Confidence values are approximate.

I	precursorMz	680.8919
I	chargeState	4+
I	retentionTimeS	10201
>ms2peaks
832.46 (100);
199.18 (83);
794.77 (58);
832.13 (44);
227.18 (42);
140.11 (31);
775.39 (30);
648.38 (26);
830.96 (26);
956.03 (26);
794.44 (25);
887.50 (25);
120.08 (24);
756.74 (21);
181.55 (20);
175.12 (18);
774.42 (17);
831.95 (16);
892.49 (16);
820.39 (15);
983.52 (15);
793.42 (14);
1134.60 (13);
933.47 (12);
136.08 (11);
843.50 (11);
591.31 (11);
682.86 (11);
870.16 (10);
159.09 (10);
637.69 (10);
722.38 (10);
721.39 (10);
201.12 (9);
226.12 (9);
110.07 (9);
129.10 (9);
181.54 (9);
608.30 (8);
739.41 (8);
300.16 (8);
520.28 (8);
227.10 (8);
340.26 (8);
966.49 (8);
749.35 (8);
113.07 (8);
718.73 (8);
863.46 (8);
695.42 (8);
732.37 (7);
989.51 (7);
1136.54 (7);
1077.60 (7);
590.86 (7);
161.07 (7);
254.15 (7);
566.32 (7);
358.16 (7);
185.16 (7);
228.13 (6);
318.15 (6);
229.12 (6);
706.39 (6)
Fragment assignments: 175.12 y1 +R, 590.86 y11²⁺, 648.38 y12²⁺ +D, 774.42 y14²⁺ +HD, 830.96 y15²⁺ +L, 887.50 y16²⁺ +L, 956.03 y17²⁺ +H, 637.69 y17³⁺, 1134.60 y20²⁺ +DEI, 756.74 y20³⁺, 794.44 y21³⁺ +L, 832.13 y22³⁺ +I, 227.18 b2 +LI, 340.26 b3 +I, 566.32 b14³⁺, 199.18 a2, 254.15 internal GPV, 358.16 internal LDE, 110.07 imm(H), 794.77 y21³⁺ M+1, 832.46 y22³⁺ M+1
Call: LIILDEIHLLHDDRGPVLEALVAR
How sure: highly likely
PTMs: none
Chemical formula: C123H206N34O35
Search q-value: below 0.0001
Protein: U5 small nuclear ribonucleoprotein 200 kDa helicase (SNRNP200, O75643)
Position in protein: 611-634
Species: Homo sapiens
Residues whose order the peaks leave open: D5-I7, H11-D12, G15-A23

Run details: Organisms in this study: Escherichia coli and Homo sapiens. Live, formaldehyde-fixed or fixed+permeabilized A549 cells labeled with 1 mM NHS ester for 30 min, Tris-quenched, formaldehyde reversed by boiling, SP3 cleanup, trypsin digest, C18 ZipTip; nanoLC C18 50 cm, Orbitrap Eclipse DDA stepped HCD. The sample: strain: A549; material: cells; treatment: no fixation; dose: 1 mM labeling reagent; time: 30 min labeling; medium: Ham's F-12K with 10% FBS. The digesting enzyme was trypsin. Instrument: Orbitrap Eclipse (fragmentation by HCD).